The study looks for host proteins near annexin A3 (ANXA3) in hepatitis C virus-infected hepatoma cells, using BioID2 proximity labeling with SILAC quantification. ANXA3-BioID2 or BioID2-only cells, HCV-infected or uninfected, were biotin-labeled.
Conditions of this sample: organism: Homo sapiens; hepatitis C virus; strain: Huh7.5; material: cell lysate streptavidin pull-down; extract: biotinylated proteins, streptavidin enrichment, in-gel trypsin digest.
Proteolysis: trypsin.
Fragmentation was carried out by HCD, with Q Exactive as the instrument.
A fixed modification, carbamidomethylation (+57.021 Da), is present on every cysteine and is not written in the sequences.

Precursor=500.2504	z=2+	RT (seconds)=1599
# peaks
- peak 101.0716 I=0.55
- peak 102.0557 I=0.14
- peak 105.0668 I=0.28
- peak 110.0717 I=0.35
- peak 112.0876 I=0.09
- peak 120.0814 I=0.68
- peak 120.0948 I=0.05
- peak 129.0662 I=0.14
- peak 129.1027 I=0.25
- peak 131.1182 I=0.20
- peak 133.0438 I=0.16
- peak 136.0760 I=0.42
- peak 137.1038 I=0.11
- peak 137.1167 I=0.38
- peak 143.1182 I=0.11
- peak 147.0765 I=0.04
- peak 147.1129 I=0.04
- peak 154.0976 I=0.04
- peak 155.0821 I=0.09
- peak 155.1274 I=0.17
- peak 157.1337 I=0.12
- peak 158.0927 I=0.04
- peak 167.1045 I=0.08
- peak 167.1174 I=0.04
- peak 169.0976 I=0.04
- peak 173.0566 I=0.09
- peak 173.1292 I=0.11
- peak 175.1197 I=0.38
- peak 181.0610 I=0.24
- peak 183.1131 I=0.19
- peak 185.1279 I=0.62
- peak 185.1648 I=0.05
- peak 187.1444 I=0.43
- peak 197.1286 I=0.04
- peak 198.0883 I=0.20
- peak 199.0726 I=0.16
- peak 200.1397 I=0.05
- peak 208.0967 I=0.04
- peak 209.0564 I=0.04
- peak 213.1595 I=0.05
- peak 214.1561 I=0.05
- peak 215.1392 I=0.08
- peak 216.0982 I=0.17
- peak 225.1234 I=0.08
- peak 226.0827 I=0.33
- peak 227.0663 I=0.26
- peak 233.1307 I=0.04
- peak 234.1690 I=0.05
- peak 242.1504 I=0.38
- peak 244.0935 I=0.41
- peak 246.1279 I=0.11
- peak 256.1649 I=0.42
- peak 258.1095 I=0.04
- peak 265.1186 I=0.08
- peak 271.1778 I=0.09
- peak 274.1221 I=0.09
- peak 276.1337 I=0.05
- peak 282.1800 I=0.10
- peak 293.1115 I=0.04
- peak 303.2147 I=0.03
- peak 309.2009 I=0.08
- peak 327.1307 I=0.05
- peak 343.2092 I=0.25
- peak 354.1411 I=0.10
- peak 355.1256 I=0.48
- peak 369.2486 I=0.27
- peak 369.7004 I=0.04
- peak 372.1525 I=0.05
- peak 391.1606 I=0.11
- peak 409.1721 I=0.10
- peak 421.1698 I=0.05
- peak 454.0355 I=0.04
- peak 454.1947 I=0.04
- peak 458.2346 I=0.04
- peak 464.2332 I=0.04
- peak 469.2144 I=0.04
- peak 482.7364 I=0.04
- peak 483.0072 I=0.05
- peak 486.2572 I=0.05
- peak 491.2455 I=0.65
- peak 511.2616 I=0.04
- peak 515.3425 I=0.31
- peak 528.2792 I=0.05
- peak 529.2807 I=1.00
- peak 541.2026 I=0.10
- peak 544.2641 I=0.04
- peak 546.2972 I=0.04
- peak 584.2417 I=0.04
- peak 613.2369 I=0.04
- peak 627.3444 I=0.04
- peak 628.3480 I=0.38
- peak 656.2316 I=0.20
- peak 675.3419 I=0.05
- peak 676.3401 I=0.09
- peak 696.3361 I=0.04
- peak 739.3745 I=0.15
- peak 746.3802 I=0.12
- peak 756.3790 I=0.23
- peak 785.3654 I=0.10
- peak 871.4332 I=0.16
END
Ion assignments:
185.1279  y1
256.1649  y2
369.2486  y3
529.2807  y4
628.3480  y5
871.4332  y7
244.0935  b2
372.1525  b3
167.1174  y1-H2O
739.3745  y6-NH3
226.0827  b2-H2O
227.0663  b2-NH3
354.1411  b3-H2O
355.1256  b3-NH3
454.1947  b4-NH3
613.2369  b5-H2O
101.0716  a1
216.0982  a2
491.2455  parent-H2O^2
133.0438  C(cam) immonium
Suggested sequence: QDQVCIAR(+10)
Certainty: 0.99
PTMs: a heavy SILAC label on R8
Molecular formula: C33[13C]6H68N10[15N]4O14S
Calculated monoisotopic mass: 998.4843 Da
Mass error: +2.0 ppm
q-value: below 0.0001
Precursor neutral mass: 998.486 Da